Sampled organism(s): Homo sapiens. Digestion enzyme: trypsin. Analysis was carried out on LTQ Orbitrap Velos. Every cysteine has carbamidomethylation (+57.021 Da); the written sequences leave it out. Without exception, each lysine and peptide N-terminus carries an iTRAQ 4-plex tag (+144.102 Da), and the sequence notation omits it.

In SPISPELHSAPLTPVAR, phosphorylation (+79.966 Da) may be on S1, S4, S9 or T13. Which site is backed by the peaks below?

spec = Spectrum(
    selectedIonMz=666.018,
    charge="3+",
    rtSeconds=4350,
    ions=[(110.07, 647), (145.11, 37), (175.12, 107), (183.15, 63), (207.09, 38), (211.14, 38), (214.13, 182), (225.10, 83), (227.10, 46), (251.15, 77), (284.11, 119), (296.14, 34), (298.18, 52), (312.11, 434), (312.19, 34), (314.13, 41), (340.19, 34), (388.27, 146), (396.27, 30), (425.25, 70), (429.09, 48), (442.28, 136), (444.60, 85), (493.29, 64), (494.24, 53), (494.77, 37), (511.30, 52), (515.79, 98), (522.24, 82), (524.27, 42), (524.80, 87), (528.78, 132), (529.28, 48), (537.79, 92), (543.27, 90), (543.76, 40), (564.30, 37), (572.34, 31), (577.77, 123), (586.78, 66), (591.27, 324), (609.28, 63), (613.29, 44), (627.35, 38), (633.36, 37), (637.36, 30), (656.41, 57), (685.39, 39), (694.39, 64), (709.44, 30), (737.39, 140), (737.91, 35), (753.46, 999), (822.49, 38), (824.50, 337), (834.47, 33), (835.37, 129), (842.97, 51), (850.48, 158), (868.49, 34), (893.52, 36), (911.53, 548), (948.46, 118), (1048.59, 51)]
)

S1 fits b1 at 312.11, b3 at 522.24 and y16²⁺ at 842.97; the alternative, S4, fails to. The signal assigned to b1 at 312.11, b6 at 835.37 and y9 at 911.53 is compatible with S1 and not with S9. The fragment evidence, b1 at 312.11, y7 at 753.46 and y9 at 911.53, agrees with S1 but not with T13. The modification is on S1: S(ph)PISPELHSAPLTPVAR.

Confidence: 99%
Peak labels:
m/z 753.46: y7
m/z 110.07: imm H
m/z 911.53: y9
m/z 312.11: b1
m/z 824.50: y8
m/z 591.27: b4-H2O
m/z 850.48: b7-H3PO4
m/z 737.39: b6-H3PO4
m/z 442.28: y4
m/z 835.37: b6
m/z 577.77: b9-H2O²⁺
m/z 284.11: a1
m/z 948.46: b7
m/z 175.12: y1
m/z 515.79: y10-H2O²⁺
m/z 537.79: b9-H3PO4²⁺
m/z 524.80: y10²⁺
m/z 225.10: int. HS
m/z 522.24: b3
m/z 251.15: int. LH
m/z 425.25: y4-NH3
m/z 586.78: b9²⁺
m/z 694.39: y13²⁺
m/z 609.28: b4
m/z 183.15: int. PI-CO
m/z 656.41: y6
m/z 298.18: int. PIS
m/z 511.30: b4-H3PO4
m/z 842.97: y16²⁺
m/z 1048.59: y10
m/z 227.10: int. PE
m/z 613.29: b10-H2O²⁺
m/z 524.27: int. PISPE
m/z 314.13: int. SPE
m/z 685.39: y13-H2O²⁺
m/z 211.14: int. PI
m/z 207.09: int. HS-H2O
m/z 633.36: parent-H3PO4³⁺
m/z 145.11: cleaved tag
m/z 893.52: y9-H2O
m/z 737.91: y14²⁺
m/z 312.19: int. PLT
m/z 296.14: int. HSA
m/z 340.19: int. PEL
m/z 834.47: y16-NH3²⁺
m/z 572.34: y11-H2O²⁺
m/z 637.36: int. PISPEL